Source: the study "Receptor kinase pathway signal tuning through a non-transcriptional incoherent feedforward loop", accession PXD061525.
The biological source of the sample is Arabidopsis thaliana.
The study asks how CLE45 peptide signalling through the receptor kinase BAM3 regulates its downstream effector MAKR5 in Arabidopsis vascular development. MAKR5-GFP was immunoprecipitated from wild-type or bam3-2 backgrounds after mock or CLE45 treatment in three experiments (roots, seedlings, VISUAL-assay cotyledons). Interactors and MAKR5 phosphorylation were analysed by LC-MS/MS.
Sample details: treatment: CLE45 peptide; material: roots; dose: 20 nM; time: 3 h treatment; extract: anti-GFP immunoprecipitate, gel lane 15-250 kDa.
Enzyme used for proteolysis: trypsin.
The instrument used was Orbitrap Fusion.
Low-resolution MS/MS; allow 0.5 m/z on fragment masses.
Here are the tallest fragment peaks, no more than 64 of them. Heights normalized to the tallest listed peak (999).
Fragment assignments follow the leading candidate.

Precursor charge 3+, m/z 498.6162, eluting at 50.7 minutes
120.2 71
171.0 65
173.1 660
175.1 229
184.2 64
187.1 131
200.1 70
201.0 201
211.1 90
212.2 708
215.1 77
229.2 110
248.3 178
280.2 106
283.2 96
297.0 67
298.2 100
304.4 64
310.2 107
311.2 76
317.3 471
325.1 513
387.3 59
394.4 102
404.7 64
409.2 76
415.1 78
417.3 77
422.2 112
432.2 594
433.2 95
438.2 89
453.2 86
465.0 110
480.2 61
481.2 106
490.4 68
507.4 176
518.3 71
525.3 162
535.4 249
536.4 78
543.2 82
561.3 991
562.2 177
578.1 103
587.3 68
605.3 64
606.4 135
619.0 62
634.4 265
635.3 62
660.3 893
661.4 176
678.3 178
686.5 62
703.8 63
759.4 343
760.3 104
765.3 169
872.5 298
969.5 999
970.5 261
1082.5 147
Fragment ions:
175.1 y1+
317.3 y3+
432.2 y4+
561.3 y5+
660.3 y6+
759.4 y7+
872.5 y8+
969.5 y9+
1082.5 y10+
703.8 y13++
201.0 b2+
298.2 b3+
525.3 b5+
229.2 y2-NH3+
415.1 y4-NH3+
543.2 y5-H2O+
280.2 b3-H2O+
507.4 b5-H2O+
605.3 b6-NH3+
173.1 a2+
433.2 y4+ 13C
562.2 y5+ 13C
661.4 y6+ 13C
760.3 y7+ 13C
970.5 y9+ 13C
Possible identities:
- SLPNLPLVVEDAAR (confidence 99%)
Mods: none | Formula: C66H112N18O21 | Theoretical neutral mass: 1492.8249 Da | Error: +1.2 ppm | Cleavages seen: 12 of 13 | Measured neutral mass: 1492.827 Da